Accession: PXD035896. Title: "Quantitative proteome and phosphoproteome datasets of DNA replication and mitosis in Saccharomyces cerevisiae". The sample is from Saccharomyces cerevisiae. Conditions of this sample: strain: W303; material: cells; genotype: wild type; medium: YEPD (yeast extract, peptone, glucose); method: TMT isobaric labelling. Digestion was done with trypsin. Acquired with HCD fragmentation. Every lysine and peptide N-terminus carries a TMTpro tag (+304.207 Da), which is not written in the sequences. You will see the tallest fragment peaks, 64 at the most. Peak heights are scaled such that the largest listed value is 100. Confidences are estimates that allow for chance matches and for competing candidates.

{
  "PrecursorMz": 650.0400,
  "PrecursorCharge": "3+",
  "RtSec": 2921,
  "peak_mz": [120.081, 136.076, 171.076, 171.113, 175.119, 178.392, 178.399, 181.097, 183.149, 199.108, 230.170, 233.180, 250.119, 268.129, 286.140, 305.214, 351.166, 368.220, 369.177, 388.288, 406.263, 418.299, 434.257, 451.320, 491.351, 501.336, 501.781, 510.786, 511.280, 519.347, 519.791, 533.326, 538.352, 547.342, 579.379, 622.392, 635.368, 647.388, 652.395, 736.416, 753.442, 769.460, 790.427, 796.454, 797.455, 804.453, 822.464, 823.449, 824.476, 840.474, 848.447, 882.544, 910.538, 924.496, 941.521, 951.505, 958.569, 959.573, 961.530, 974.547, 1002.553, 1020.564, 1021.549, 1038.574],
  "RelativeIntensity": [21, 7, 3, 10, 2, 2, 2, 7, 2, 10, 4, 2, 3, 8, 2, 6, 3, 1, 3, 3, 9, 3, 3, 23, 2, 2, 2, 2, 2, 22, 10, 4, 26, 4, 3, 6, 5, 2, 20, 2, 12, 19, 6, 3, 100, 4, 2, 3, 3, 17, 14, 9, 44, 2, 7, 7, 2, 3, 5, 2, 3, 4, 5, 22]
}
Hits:
1. TLMFIPTSTNSK (secure, 99%)
Chemical formula: C75[13C]14H148N16[15N]4O25S
Monoisotopic mass: 1947.0996 Da
Precursor mass error: -0.7 ppm
Share of listed intensity explained: 81%
Bonds covered: 10 of 11
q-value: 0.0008
Species: Saccharomyces cerevisiae
Fragment matches:
120.081: F immonium
171.113: internal-PT-CO
181.097: internal-PT-H2O
199.108: internal-PT
268.129: internal-PTS-H2O
286.140: internal-PTS
305.214: tag ion
368.220: y4-H2O 2+
406.263: b1
451.320: y1
491.351: a2
501.336: b2-H2O
510.786: y7-H2O 2+
511.280: y7-NH3 2+
519.347: b2
519.791: y7 2+
538.352: y2
622.392: a3
635.368: y3-NH3
652.395: y3
736.416: y4-NH3
753.442: y4
769.460: a4
797.455: b4
822.464: y5-H2O
823.449: y5-NH3
840.474: y5
882.544: a5
910.538: b5
924.496: y6-NH3
941.521: y6
1020.564: y7-H2O
1021.549: y7-NH3
1038.574: y7